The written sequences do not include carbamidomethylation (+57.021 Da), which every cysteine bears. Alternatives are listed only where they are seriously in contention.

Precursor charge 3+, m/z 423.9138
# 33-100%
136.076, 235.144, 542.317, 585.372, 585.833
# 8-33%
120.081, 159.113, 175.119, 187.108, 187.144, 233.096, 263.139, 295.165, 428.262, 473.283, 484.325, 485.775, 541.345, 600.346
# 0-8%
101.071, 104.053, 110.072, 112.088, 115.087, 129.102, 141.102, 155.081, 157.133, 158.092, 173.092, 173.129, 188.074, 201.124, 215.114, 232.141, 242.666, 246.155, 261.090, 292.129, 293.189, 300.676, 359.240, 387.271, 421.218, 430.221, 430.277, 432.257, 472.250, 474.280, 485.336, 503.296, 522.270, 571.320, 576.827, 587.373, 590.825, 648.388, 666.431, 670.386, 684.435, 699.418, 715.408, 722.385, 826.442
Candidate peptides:
* VSLDRVPASIGR (99%)
Precursor error: -0.4 ppm
Protein: Tellurium resistance protein (FRAAL4477, Q0RHB2)
Protein's organism: Frankia alni
Neutral mass: 1268.720 Da
Order not fixed by the main ion series: S9-I10
Peak identities: 175.12 = y1 +R, 232.14 = y2 +G, 432.26 = y4 +SI, 503.30 = y5 +A, 600.35 = y6 +P, 300.68 = y6²⁺, 699.42 = y7 +V, 428.26 = y8²⁺ +R, 485.78 = y9²⁺ +D, 542.32 = y10²⁺ +L, 585.83 = y11²⁺ +S, 187.11 = b2 +VS, 571.32 = b5 +LDR, 670.39 = b6 +V, 158.09 = y1-NH3, 215.11 = y2-NH3, 576.83 = y11-H2O²⁺, 159.11 = a2, 173.13 = int(SL-CO), 201.12 = int(SL), 472.25 = int(SLDR), 112.09 = R-NH3 immonium

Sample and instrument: The sample was prepared from Frankia alni ACN14a. Peptides were generated by digestion with trypsin. Instrument for these spectra: Q Exactive.